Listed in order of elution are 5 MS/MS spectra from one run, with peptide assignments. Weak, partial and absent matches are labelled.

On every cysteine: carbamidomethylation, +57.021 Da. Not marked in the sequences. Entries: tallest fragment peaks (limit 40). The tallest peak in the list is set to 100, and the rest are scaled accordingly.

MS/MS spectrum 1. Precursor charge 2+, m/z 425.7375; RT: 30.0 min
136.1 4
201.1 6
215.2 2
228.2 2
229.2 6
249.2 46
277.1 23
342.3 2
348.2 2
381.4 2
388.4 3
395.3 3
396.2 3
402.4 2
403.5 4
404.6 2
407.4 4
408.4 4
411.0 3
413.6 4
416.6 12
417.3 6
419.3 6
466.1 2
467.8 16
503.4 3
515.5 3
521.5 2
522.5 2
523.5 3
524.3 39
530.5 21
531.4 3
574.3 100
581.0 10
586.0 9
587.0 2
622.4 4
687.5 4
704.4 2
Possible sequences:
1. YIADIQK: fair
Assignments:
a(2): 249.2
b(2): 277.1
b(3): 348.2
y(3): 388.4
p-H2O^2+: 416.6
y(4): 503.4
y(5): 574.3
b(6): 704.4

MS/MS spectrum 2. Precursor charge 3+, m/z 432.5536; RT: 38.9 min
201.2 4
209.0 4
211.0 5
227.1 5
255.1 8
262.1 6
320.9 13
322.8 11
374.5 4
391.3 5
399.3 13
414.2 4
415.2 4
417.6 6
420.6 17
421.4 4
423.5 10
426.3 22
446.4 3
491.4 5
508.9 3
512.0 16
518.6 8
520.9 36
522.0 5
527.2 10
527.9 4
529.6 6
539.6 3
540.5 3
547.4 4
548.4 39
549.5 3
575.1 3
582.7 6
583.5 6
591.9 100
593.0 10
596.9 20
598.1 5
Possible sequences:
1. LSNFLKDSEDK: good
Chemical formula: C56H90N14O21; Error: -1.2 ppm; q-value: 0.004; Protein's organism: Staphylococcus aureus
Assignments:
b(2): 201.2
y(2): 262.1
y(3): 391.3
y(8)^2+: 491.4
y(9)^2+: 548.4
y(10)^2+: 591.9

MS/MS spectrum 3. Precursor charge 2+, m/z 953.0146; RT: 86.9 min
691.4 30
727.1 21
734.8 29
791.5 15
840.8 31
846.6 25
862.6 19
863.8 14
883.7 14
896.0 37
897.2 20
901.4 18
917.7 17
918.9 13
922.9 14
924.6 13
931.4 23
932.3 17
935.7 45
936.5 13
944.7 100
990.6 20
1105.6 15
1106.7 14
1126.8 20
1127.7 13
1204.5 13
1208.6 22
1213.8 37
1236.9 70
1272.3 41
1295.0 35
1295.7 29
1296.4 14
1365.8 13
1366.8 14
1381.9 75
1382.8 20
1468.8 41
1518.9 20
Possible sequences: unassigned

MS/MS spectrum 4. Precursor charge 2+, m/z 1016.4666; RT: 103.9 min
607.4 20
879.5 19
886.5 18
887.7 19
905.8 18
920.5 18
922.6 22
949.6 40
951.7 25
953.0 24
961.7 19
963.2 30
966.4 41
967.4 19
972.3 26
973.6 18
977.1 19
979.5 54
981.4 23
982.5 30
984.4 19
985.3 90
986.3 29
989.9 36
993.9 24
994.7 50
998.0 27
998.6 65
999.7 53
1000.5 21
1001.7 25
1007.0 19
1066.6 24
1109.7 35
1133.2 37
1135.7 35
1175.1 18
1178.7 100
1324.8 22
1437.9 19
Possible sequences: none found

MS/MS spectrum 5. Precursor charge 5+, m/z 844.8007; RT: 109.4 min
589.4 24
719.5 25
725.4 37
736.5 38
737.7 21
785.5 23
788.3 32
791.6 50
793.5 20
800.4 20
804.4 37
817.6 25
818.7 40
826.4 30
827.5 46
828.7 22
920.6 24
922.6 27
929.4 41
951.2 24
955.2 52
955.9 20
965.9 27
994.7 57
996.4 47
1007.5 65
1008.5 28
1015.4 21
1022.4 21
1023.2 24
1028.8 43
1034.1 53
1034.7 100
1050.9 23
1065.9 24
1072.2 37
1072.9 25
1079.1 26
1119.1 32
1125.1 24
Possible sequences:
1. QM(ox)QGEEIAEEDLQKAQEQAQAIEKDENISALM(ox)NAEQK: tentative
Assignments:
y(5): 589.4
b(6) or y(6)-NH3: 719.5
y(6): 736.5
y(8): 920.6
b(26)^3+: 996.4
y(9): 1007.5
y(9) isotope: 1008.5
b(28)^3+: 1072.2

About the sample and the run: The biological material was derived from Staphylococcus aureus subsp. aureus str. Newman. Recorded for this sample: strain: Newman; material: cells; medium: chemically defined medium without methionine; treatment: methionine addition after methionine deprivation; dose: 10 mM methionine; time: 60 min after methionine addition; method: Orbitrap Elite, label-free. Digestion was done with trypsin. Fragment ions were generated by CID. Expect fragment mass errors of up to 0.5 m/z.